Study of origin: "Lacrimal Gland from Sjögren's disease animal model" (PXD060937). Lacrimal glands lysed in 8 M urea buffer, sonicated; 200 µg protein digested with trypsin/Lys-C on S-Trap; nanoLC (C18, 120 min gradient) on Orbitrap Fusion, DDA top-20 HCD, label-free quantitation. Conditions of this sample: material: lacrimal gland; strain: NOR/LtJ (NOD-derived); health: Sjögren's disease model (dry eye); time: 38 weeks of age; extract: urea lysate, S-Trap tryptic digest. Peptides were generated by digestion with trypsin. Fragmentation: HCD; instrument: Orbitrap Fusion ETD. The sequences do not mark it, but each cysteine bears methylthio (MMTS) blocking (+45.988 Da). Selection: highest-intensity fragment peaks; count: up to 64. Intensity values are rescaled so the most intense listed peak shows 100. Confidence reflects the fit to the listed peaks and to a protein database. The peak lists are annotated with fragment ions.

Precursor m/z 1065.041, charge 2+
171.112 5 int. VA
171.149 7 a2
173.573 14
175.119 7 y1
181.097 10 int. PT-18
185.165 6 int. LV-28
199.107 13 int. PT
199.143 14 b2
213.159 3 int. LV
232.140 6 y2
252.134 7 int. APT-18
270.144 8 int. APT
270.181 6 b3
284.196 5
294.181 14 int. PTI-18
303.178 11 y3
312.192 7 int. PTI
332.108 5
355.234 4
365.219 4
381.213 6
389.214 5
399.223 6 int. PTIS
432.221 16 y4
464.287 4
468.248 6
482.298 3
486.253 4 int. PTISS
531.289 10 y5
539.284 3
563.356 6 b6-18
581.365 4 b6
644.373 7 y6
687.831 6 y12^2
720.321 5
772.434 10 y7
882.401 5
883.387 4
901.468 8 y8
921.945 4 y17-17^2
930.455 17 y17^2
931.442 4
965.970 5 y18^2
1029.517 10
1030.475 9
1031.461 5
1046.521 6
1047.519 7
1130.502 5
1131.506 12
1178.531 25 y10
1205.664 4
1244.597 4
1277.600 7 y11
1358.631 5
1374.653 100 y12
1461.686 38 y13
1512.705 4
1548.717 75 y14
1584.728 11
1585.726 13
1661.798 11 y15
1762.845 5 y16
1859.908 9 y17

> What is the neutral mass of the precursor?
A neutral mass of 2128.067 Da follows from (m/z − 1.00728) × 2.

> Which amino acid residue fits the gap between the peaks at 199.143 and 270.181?
Here the gap is 71.038, a match for alanine (A) with its residue mass of 71.037.

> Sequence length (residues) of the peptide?
Peptide length = 20 residues.

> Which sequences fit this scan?
VVAPTISSPVCQEQLVEAGR
Posterior probability: 99%

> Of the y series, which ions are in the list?
y1, y2, y3, y4, y5, y6, y7, y8, y10, y11, y12, y13, y14, y15, y16, y17 and y18.

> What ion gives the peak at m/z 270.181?
The peak at m/z 270.181 is assigned to b3, which represents the first 3 residues (VVA), charge 1+.

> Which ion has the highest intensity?
The identity of the m/z 1374.653 peak is y12: the last 12 residues (PVCQEQLVEAGR), charge 1+.

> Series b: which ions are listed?
b2, b3 and b6.